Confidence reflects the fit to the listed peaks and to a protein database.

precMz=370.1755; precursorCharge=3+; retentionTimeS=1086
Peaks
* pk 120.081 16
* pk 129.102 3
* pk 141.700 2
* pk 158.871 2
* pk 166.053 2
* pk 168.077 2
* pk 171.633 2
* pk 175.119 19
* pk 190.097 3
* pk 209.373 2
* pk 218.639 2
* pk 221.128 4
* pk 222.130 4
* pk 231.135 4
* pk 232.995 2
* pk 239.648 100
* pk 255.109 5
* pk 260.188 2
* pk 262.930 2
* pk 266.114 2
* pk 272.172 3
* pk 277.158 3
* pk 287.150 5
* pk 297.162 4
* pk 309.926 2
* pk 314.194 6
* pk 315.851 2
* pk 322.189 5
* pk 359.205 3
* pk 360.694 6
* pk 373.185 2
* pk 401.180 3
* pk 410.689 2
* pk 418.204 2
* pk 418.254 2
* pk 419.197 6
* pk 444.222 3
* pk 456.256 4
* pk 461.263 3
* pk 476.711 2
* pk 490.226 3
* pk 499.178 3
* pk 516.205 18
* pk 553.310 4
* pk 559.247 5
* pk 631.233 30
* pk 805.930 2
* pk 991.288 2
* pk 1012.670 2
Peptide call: DREDDFRR
Est. probability: 0.99
Mods: none; Calculated mass: 1107.5057 Da; From protein: Protein PRRC2C-like (LOC113493000, A0A7E5VE28); Order not shown by the fragments: D1-R2, F6-R7
Identified fragments: immonium F at 120.08; y1 at 175.12; y3-NH3++ at 231.14; y3++ at 239.65; b2-NH3 at 255.11; y4++ at 297.16; y2-NH3 at 314.19; a3 at 373.19; b3 at 401.18; y6-NH3++ at 410.69; y6++ at 419.20; y3-NH3 at 461.26; b4-NH3 at 499.18; b4 at 516.21; b5 at 631.23

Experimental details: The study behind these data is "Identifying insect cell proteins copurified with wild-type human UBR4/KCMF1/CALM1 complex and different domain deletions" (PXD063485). The sample derives from Trichoplusia ni. Recorded for this sample: strain: High Five cells; material: purified recombinant human UBR4/KCMF1/CALM1 complex with copurified insect proteins; extract: HisTrap affinity and size-exclusion purification. Cleaved with Asp-N. The instrument was Orbitrap Exploris 480, and the fragmentation method was HCD.